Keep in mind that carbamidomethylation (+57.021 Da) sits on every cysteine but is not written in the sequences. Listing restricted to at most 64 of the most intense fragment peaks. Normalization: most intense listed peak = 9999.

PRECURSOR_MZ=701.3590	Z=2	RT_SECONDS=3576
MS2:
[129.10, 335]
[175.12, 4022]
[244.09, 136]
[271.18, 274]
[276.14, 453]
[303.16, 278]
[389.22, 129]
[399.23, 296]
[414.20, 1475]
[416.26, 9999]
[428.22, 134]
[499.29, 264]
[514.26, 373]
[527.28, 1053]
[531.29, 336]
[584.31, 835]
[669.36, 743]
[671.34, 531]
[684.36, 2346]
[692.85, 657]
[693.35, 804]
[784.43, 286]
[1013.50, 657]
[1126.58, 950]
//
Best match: M[+15.9949]KLNDLSPAPGSR
P(correct): 99%
Modified residues: oxidation on M1 | Formula: C58H100N18O20S | Theoretical neutral mass: 1400.7082 Da | Error: -3.4 ppm | Intensity explained: 34% | Backbone bonds with an ion: 6 of 12 | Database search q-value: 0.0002 | Protein: Large ribosomal subunit protein uL15 (rplO, Q88QL6) | Protein positions: 1-13 | Organism: Pseudomonas putida | Residues whose order the peaks leave open: M1-K2, N4-D5, P8-S12
Annotated peaks:
y1: 175.12
y11: 1126.58
y6: 584.31
precursor-CH4SO^2: 669.36
y10: 1013.50
precursor-NH3^2: 692.85
y7: 671.34
b2: 276.14
y8: 784.43
b3: 389.22

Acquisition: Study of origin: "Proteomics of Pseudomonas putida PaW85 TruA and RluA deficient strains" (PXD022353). Origin (species): Pseudomonas putida KT2440. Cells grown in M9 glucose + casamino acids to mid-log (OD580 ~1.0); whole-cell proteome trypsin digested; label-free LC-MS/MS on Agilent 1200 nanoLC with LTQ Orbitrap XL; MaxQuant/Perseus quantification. Sample conditions: strain: PaW85 (KT2440 isogenic); material: whole cells; genotype: rluA deletion; medium: M9 glucose + casamino acids; time: mid-log phase. The protease here was trypsin. Acquisition instrument: LTQ Orbitrap XL.